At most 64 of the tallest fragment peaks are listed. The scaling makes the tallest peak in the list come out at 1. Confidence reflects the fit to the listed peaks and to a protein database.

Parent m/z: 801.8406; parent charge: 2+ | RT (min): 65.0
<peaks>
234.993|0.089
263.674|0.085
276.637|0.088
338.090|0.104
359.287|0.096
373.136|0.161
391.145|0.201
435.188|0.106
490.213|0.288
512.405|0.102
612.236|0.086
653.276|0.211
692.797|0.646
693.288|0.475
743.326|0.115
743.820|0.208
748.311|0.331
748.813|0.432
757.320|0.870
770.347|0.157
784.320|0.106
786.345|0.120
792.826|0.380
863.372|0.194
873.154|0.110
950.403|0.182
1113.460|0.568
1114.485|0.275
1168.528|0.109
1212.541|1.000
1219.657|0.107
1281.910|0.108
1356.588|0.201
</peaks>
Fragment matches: y4-H2O at 373.136; y4 at 391.145; internal YVGD at 435.188; y5 at 490.213; y6 at 653.276; b13^2 at 692.797; b14-H2O^2 at 748.311; b14-NH3^2 at 748.813; b14^2 at 757.320; p-H2O^2 at 792.826; b8 at 863.372; b9 at 950.403; b10 at 1113.460; y11 at 1168.528; b11 at 1212.541; y13 at 1356.588
Peptide: M(+15.99)VGMGQKDSYVGDEA (0.75); alternatively MVGM(+15.99)GQKDSYVGDEA (0.20)
Neutral mass: 1601.667 Da

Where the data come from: Derived from Homo sapiens. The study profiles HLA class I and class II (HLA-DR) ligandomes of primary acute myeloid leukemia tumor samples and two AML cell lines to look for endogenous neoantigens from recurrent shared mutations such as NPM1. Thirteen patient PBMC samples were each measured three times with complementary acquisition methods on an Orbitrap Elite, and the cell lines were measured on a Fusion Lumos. The sample: material: peripheral blood mononuclear cells; clinical group: acute myeloid leukemia; extract: HLA-bound peptides (immunoprecipitation). There was no protease digestion in this experiment. Fragmentation by CID.